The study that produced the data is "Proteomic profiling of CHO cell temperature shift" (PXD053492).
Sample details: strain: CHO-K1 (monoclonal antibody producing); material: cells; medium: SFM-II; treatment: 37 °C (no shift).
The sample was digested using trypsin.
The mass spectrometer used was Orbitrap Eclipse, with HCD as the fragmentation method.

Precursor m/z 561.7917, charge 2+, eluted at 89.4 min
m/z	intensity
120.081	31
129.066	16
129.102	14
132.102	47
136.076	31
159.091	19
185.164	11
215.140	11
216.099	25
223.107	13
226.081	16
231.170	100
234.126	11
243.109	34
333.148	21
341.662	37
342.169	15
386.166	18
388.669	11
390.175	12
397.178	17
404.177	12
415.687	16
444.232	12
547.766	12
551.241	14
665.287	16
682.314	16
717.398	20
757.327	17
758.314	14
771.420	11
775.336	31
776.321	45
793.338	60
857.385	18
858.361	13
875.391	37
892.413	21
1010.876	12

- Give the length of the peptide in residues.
  Length: 10 residues.

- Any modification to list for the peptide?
  No reportable modification.

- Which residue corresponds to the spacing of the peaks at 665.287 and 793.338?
  Gap 128.051: glutamine (Q), residue mass 128.059.

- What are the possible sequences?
  1. TNSTFNQVVL [0.99]

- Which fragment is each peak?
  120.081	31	Imm-F
129.066	16	unassigned
129.102	14	unassigned
132.102	47	y1
136.076	31	unassigned
159.091	19	unassigned
185.164	11	unassigned
215.140	11	unassigned
216.099	25	b2
223.107	13	unassigned
226.081	16	unassigned
231.170	100	y2
234.126	11	unassigned
243.109	34	internal NQ
333.148	21	unassigned
341.662	37	unassigned
342.169	15	unassigned
386.166	18	b4-H2O
388.669	11	unassigned
390.175	12	internal FNQ
397.178	17	unassigned
404.177	12	b4
415.687	16	unassigned
444.232	12	unassigned
547.766	12	unassigned
551.241	14	b5
665.287	16	b6
682.314	16	unassigned
717.398	20	unassigned
757.327	17	unassigned
758.314	14	unassigned
771.420	11	unassigned
775.336	31	b7-H2O
776.321	45	b7-NH3
793.338	60	b7
857.385	18	unassigned
858.361	13	unassigned
875.391	37	b8-NH3
892.413	21	b8
1010.876	12	unassigned

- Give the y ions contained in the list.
  y1 and y2.

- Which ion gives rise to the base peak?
  m/z 231.170 is labelled y2, which refers to the last 2 residues (VL), charge 1+.